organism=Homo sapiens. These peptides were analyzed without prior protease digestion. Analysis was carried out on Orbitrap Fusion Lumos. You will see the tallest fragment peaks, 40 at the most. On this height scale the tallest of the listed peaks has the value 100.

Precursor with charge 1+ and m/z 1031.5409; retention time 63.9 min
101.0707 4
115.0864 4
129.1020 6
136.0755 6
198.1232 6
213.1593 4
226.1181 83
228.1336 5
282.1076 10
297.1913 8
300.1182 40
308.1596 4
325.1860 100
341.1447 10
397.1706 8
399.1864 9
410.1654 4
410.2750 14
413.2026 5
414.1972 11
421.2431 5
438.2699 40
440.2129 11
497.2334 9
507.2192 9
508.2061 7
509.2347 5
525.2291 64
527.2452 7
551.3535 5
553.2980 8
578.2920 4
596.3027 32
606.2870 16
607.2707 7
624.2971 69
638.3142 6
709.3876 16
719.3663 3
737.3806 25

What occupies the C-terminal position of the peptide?
Tyrosine, i.e. Y.

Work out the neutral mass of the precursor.
It is 1030.534 Da, since (m/z − 1.00728) × 1 gives that value.

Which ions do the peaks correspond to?
b3 +PSD at 300.12, b4 +P at 397.17, b5 +Q at 525.23, b6 +V at 624.30, b7 +I at 737.38, b5-H2O at 507.22, b5-NH3 at 508.21, b6-H2O at 606.29, b6-NH3 at 607.27, b7-H2O at 719.37, a5 at 497.23, a6 at 596.30, a7 at 709.39, internal PQV at 325.19, internal DPQ at 341.14, internal PQVI at 438.27, internal DPQV at 440.21, internal PQVIL at 551.35, Imm-Q at 101.07, Imm-Y at 136.08

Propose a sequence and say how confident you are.
PSDPQVILY
Probability correct: 99%